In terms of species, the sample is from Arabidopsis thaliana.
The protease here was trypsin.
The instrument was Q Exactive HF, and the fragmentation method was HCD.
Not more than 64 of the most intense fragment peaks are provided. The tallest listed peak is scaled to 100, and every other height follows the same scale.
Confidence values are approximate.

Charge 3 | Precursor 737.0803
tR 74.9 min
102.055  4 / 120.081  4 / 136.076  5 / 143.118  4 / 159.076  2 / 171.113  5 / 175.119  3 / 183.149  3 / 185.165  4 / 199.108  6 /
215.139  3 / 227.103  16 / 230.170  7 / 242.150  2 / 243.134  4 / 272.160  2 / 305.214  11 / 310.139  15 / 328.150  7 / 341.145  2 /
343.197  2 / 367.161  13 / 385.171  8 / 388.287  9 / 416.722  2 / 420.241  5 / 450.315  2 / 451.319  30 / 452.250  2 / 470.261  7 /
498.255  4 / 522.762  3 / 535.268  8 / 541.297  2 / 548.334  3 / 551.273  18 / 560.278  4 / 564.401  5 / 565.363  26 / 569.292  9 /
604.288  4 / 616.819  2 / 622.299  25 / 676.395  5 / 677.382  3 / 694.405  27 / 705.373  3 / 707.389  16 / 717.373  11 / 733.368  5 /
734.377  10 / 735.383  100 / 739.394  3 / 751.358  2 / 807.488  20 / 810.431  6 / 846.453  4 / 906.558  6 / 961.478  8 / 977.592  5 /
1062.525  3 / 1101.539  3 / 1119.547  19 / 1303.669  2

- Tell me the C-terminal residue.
  K (lysine).

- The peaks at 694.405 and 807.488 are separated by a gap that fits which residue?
  The spacing comes out at 113.083. That corresponds to leucine or isoleucine (L/I), residue mass 113.084.

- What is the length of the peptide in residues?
  Residue count: 15.

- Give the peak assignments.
  735.383: b4, 451.319: y1, 694.405: y3, 565.363: y2, 622.299: b3, 807.488: y4, 1119.547: b8, 707.389: a4, 227.103: int PE, 310.139: int PET-H2O, 717.373: b4-H2O, 305.214: whole tag, 569.292: int PETGIA, 385.171: int PETG, 535.268: b2, 961.478: b6, 328.150: int PET, 906.558: y5, 199.108: int PE-CO, 676.395: y3-H2O, 171.113: int GI, 420.241: b1, 977.592: y6, 498.255: int PETGI, 143.118: int GI-CO, 604.288: b3-H2O, 243.134: int IE, 102.055: immonium E, 677.382: y3-NH3, 215.139: int IE-CO, 548.334: y2-NH3, 1101.539: b8-H2O, 1062.525: b7, 242.150: int GIA, 272.160: int TGI, 1303.669: b10, 343.197: int TGIA, 159.076: int TG

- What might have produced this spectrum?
    [+304.2071]-DDSIPETGIAVIENK[+304.2071] (0.99)